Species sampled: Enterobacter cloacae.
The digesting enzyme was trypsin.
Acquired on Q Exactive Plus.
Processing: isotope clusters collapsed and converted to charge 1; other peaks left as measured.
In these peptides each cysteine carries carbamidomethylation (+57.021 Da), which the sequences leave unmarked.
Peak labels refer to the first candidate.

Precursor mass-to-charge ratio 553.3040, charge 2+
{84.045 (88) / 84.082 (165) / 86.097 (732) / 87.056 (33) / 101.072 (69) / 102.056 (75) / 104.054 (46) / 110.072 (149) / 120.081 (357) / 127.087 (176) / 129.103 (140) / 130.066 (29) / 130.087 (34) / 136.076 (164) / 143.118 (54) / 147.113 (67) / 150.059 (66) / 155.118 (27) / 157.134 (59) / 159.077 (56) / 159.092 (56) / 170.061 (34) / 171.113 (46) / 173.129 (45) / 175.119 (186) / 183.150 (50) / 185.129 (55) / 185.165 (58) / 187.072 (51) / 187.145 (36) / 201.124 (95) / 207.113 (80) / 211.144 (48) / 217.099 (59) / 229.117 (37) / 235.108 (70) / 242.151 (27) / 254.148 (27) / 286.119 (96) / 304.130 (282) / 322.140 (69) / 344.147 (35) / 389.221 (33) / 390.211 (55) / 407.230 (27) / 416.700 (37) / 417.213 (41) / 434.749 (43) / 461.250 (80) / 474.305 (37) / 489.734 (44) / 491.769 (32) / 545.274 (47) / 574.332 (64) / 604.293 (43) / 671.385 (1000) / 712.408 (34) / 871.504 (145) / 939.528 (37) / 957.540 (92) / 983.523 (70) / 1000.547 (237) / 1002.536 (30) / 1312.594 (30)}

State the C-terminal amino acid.
Residue: arginine (R).

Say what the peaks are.
86.097 imm. L/I; 120.081 imm. F; 157.134 int. LA-CO; 159.077 int. SA; 173.129 int. SL-CO; 175.119 y1; 183.150 int. LP-CO; 185.129 int. LA; 201.124 int. SL; 207.113 a2; 211.144 int. LP; 217.099 b2-H2O; 235.108 b2; 242.151 int. LAG; 304.130 b3-H2O; 322.140 b3; 390.211 y4; 417.213 b4-H2O; 461.250 y5; 574.332 y6; 671.385 y7; 871.504 y9

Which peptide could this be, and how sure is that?
FSSLPLAGSAR - near certain

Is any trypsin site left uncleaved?
Zero missed sites.

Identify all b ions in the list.
b2 and b3.

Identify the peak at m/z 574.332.
At m/z 574.332: y6, corresponding to the last 6 residues (LAGSAR), charge 1+.

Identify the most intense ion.
m/z 671.385 corresponds to y7, i.e. the last 7 residues (PLAGSAR), charge 1+.